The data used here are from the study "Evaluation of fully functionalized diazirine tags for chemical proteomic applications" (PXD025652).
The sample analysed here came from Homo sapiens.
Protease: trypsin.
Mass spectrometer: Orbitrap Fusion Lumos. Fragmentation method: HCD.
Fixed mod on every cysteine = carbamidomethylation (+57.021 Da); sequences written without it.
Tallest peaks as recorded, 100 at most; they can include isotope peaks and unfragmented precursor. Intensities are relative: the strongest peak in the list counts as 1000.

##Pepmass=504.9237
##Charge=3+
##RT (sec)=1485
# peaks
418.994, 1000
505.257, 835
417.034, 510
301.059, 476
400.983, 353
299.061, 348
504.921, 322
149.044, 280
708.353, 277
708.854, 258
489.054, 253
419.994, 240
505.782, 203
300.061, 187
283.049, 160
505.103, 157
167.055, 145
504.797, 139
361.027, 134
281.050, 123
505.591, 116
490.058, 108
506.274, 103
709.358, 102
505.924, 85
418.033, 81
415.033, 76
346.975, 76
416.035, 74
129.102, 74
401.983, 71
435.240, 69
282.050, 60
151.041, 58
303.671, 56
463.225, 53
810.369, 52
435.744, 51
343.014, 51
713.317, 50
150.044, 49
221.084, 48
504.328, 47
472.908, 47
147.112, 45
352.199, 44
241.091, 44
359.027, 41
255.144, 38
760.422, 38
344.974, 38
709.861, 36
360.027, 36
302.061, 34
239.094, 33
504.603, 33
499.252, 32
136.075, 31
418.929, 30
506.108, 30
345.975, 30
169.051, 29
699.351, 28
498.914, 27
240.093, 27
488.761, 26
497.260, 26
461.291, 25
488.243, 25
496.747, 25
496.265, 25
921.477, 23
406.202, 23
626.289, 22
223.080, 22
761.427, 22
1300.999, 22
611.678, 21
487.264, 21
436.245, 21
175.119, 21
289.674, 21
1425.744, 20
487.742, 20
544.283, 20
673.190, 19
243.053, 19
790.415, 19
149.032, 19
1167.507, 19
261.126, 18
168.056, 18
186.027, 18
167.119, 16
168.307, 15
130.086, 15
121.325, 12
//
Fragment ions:
- precursor 3+, 504.92
- y14 2+, 708.35
- y14 2+ isotope, 708.85
- y14 2+ 2nd isotope, 709.36
- b4-NH3, 435.24
- b6 2+, 303.67
- y5, 463.23
- y8, 810.37
- y7, 713.32
- b7 2+, 352.20
- b5 2+, 255.14
- y14 2+ 3rd isotope, 709.86
- precursor-NH3 3+, 499.25
- immonium Y, 136.08
- y14-H2O 2+, 699.35
- precursor-H2O 3+, 498.91
- y4, 406.20
- y6, 626.29
- b4-NH3 isotope, 436.25
- y1, 175.12
- a2, 167.12
Putative peptide: PPTRGPPPSYGGSSR
Chance of being right: 0.90
Chemical formula: C65H101N21O21
Intensity explained: 17%
Bond coverage: 9 of 14
Species: Homo sapiens
Cleavage: one end was not made by the enzyme
Residues whose order the peaks leave open: P2-G5, G12-S14